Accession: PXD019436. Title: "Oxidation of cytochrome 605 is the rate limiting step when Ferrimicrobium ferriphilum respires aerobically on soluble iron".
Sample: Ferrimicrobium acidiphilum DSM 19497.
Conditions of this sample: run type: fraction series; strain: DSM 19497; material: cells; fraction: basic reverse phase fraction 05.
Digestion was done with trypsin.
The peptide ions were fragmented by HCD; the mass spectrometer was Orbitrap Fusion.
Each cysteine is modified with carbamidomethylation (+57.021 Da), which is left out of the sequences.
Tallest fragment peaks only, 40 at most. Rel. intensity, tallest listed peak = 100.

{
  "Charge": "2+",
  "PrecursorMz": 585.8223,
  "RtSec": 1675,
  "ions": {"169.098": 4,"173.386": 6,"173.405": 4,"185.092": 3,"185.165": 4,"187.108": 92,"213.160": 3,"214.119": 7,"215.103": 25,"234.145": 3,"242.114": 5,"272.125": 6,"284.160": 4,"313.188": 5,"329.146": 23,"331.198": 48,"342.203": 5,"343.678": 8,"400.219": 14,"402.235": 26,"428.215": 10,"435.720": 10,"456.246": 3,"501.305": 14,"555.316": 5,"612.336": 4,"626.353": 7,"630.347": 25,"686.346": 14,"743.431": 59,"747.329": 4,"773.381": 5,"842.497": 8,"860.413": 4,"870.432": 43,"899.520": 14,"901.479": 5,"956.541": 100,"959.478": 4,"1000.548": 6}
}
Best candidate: DVGGVIQ[Deamidated]VAPSK (prob. 0.99)
Chemical formula: C51H87N13O18
Precursor error: +0.7 ppm
Share of listed intensity explained: 78%
Cleavages seen: 9 of 11
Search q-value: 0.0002
Order taken from the database: D1-V2, S11-K12
Peak assignments:
mz,ion
234.145,y2
331.198,y3
402.235,y4
501.305,y5
630.347,y6
743.431,y7
842.497,y8
899.520,y9
956.541,y10
215.103,b2
272.125,b3
329.146,b4
428.215,b5
313.188,y3-H2O
612.336,y6-H2O
187.108,a2
400.219,a5
169.098,internal-AP
185.092,internal-PS
185.165,internal-VI-CO
213.160,internal-VI
214.119,internal-VGG
342.203,internal-VIQ[Deamidated]